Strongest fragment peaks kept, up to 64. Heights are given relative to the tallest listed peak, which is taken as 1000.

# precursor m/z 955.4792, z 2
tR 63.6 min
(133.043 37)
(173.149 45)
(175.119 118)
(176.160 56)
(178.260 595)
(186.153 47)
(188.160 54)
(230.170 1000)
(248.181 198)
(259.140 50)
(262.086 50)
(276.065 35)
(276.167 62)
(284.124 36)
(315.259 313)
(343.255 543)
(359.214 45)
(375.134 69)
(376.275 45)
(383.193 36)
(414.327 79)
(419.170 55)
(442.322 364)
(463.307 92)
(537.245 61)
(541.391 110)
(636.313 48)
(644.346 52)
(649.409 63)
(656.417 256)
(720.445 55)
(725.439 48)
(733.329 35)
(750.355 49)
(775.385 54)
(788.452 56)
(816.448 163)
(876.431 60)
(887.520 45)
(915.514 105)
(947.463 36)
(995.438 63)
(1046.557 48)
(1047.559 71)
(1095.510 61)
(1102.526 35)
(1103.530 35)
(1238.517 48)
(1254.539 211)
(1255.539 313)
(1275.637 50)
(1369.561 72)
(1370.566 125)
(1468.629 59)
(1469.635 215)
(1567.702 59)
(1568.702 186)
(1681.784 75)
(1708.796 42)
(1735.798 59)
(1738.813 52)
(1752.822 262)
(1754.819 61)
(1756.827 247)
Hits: {"(+229.16)-LVVDC(+57.02)VMNNVTC(+57.02)TR": 0.99}
Modifications: a TMT 6/10/11-plex tag on the N-terminus, carbamidomethylation on C5 and carbamidomethylation on C12
Molecular formula: C75[13C]4H137N22[15N]O25S3
Calculated monoisotopic mass: 1908.9423 Da
Mass error: +0.8 ppm
Share of listed intensity explained: 57%
Neutral mass: 1908.944 Da
Labelled peaks:
imm C(cam)	133.043
y1	175.119
tag ion	230.170
y2-NH3	259.140
y2	276.167
a1	315.259
b1	343.255
VDC(+57.02) internal	375.134
a2	414.327
y3-NH3	419.170
b2	442.322
y4	537.245
b3	541.391
y5	636.313
b4	656.417
y6-NH3	733.329
y6	750.355
a5	788.452
b5	816.448
a6	887.520
b6	915.514
y8	995.438
b7	1046.557
y10	1254.539
y10 isotope	1255.539
y11	1369.561
y12	1468.629
y13	1567.702

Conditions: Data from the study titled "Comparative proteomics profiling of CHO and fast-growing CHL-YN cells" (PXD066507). Sampled organism(s): Cricetulus griseus. Experimental condition: tmt channels: CHO-K1-IgG cells, CHL-YN-IgG cells, lung tissue (triplicates); fraction: 12. Peptides were generated by digestion with trypsin. The fragmentation method was HCD, and the measurements were made on Orbitrap Fusion Lumos.